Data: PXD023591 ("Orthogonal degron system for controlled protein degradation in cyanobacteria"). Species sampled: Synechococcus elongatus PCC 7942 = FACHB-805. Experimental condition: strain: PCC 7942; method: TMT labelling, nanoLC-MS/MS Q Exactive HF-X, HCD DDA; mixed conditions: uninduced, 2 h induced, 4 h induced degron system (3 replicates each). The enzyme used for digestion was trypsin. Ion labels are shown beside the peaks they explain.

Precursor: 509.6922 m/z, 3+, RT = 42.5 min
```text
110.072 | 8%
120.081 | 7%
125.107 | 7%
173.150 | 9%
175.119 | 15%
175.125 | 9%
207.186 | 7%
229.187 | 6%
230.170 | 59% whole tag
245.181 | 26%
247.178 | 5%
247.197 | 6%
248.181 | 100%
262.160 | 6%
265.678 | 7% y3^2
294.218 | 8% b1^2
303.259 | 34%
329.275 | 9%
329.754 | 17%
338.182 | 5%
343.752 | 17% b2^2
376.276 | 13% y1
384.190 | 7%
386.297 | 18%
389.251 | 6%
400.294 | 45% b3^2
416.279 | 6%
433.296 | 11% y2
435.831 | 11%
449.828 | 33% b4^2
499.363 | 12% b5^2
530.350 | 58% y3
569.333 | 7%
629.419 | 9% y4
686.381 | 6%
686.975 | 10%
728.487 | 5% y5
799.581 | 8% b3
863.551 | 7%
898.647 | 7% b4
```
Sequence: [+229.1629]-K[+229.1629]VIVVPGK[+229.1629]
Match probability: 99%
Close rivals: none close
Mods: a TMT 6/10/11-plex tag on the N-terminus, a TMT 6/10/11-plex tag on K1 and a TMT 6/10/11-plex tag on K8
Calculated monoisotopic mass: 1526.0528 Da
Explained intensity: 45%
Bonds covered: 7 of 7
Measured neutral mass: 1526.055 Da
Order not shown by the fragments: none